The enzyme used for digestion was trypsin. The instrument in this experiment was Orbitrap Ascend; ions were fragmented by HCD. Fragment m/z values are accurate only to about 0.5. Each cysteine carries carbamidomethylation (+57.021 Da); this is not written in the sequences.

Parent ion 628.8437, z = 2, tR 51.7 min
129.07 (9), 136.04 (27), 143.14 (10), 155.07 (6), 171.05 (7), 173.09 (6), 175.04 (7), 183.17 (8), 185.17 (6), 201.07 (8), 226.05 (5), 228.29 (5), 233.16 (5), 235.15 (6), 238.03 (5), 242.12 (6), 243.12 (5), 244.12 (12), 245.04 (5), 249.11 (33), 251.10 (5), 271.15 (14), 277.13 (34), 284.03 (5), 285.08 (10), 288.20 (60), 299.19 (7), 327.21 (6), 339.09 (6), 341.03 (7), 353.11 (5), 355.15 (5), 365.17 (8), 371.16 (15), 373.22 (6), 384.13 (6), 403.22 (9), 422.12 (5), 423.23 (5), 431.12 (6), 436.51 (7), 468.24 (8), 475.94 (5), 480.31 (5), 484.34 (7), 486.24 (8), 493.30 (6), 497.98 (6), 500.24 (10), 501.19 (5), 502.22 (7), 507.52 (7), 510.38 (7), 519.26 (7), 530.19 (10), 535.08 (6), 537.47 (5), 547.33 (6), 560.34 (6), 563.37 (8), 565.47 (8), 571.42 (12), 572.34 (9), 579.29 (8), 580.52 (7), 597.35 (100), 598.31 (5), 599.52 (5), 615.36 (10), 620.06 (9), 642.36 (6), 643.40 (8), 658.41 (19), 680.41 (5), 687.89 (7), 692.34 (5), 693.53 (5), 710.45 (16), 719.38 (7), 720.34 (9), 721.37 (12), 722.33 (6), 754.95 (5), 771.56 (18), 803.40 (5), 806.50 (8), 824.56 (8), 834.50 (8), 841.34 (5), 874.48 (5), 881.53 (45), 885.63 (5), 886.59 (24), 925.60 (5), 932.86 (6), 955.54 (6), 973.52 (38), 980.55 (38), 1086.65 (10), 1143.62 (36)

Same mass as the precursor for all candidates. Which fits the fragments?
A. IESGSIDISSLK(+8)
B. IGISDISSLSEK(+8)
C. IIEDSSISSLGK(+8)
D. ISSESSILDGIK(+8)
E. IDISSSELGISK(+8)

Answer: B
Matched b and y ions by option: 6 for A, 15 for B, 4 for C, 6 for D and 7 for E.

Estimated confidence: near certain
Annotated peaks:
973.52 y9+
1143.62 y11+
886.59 y8+ or b9+
658.41 y6+
771.56 y7+
371.16 y3+ or b4+
571.42 y5+
1086.65 y10+
143.14 a2+
620.06 precursor-H2O++
563.37 y11-H2O++
486.24 b5+
468.24 b5-H2O+
171.05 b2+
484.34 y4+
155.07 y1+
599.52 b6+